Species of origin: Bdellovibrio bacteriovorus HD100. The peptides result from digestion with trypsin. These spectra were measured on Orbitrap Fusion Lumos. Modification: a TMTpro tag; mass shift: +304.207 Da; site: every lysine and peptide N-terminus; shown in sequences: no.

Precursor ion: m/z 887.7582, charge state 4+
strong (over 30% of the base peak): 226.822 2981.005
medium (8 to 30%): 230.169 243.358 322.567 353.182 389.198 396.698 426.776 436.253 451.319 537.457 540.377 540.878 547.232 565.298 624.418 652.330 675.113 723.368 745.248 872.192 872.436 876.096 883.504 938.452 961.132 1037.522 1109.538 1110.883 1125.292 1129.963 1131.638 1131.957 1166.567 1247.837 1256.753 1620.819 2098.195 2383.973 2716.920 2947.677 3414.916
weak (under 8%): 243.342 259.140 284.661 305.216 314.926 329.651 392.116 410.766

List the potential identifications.
1) MESASQVESSEGTAVAKPAPVKK 0.99

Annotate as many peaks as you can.
ion	m/z
whole tag	305.216
b1	436.253
y1	451.319
y4 2+	540.377
y4 2+ isotope	540.878
b2	565.298
y6 2+	624.418
b3	652.330
b4	723.368
y8 2+	876.096
prec-NH3 4+	883.504
b6	938.452
y10 2+	961.132
b7	1037.522
b8	1166.567
y6	1247.837

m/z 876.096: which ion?
The m/z 876.096 peak is y8 2+, meaning the last 8 residues (AKPAPVKK), charge 2+.

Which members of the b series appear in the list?
b1, b2, b3, b4, b6, b7 and b8.